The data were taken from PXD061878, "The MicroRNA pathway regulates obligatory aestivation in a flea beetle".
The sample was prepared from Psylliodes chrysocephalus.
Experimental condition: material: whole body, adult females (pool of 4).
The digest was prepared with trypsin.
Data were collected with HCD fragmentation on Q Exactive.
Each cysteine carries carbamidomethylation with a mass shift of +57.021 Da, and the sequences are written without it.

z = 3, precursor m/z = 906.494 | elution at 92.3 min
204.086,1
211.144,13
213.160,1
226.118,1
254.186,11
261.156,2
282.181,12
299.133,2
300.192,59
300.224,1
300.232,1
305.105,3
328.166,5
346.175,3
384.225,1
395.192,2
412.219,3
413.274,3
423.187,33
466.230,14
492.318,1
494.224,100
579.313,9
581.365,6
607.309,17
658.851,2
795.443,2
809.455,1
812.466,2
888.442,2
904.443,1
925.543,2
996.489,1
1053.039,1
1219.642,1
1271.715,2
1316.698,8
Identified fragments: 213.160 b2, 261.156 y2, 658.851 y12(2+), 795.443 b8-NH3, 812.466 b8, 888.442 y16-NH3(2+), 925.543 b9, 1219.642 y11, 1316.698 y12
Possible sequences:
#1 LVVANMALLPFTMPSGGIPWTFINK (confidence 90%)
Mods: none
Elemental formula: C129H201N29O31S2
Explained intensity: 7%
Protein: Fatty acyl-CoA reductase (PSYICH_LOCUS503, A0A9P0CHH5)
Residues: 727-751
Taxon: Psylliodes chrysocephalus
Order not shown by the fragments: L1-V2, V3-L8, P10-M13, S15-I23, N24-K25